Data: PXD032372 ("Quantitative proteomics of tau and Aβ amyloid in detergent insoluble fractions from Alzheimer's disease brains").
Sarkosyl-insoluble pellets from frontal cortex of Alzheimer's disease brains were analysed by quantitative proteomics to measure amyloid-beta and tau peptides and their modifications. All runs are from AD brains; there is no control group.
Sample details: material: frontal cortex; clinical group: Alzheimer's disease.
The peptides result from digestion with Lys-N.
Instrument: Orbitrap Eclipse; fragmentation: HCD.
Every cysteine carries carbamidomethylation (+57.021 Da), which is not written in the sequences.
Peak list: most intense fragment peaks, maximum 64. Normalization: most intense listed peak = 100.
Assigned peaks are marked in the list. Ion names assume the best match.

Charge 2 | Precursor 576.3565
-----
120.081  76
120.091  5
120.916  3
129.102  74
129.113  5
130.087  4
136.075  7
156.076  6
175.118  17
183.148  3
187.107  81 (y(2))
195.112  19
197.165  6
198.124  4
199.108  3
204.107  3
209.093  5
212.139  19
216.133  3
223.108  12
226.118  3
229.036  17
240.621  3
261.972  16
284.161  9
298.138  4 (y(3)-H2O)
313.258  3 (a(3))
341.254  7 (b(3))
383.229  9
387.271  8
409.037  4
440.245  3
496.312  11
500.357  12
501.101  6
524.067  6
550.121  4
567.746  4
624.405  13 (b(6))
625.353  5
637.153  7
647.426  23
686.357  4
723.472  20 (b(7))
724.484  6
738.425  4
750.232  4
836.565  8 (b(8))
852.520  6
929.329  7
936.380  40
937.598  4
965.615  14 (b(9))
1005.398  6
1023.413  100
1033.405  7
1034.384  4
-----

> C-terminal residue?
It is alanine (A).

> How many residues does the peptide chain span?
The peptide has 11 residues.

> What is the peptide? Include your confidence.
  KVIPSVVIEPA (prob. 99%)

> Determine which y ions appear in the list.
y2.

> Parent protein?
Amphiphysin (AMPH, P49418), residues 538 to 548.

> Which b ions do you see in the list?
b3, b6, b7, b8 and b9.